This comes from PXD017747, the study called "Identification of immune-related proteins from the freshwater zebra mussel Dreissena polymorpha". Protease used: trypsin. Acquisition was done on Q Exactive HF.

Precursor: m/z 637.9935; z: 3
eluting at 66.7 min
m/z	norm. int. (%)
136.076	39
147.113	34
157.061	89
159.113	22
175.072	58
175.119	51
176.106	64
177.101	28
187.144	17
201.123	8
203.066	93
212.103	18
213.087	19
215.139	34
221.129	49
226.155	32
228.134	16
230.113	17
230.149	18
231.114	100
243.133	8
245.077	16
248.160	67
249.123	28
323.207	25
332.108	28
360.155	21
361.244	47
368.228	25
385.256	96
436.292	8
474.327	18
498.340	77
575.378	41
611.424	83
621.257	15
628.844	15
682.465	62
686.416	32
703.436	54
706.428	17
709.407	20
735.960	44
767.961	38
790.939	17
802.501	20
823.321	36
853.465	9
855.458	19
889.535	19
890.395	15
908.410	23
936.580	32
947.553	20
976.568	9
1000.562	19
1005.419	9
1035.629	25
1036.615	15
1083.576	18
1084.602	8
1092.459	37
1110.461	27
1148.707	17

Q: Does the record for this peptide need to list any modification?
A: No, none.

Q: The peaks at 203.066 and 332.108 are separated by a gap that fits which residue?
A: Between the peaks lies a gap of 129.042, matching glutamate (E), for which the residue mass is 129.043.

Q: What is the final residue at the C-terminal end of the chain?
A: Lysine (K)

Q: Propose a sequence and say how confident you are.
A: SDEYGRDLSSVQTLLTK [99%]

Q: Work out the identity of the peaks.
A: 147.113 is y1+ +K; 248.160 is y2+ +T; 361.244 is y3+ +L; 474.327 is y4+ +L; 575.378 is y5+ +T; 703.436 is y6+ +Q; 802.501 is y7+ +V; 889.535 is y8+ +S; 976.568 is y9+ +S; 709.407 is y13++; 790.939 is y14++ +Y; 855.458 is y15++ +E; 203.066 is b2+ +SD; 332.108 is b3+ +E; 823.321 is b7+; 1110.461 is b10+ +LSS; 230.149 is y2-H2O+; 1005.419 is b9-H2O+; 1092.459 is b10-H2O+; 175.072 is a2+; 136.076 is immonium Y
Probable co-eluting peptide: FTEPPKLVGNM[Oxidation]ALLPLR (3+), giving 175.119 is y1+; 249.123 is b2+; 385.256 is y3+; 498.340 is y4+; 611.424 is y5+; 682.465 is y6+; 1000.562 is y9+; 1083.576 is b10+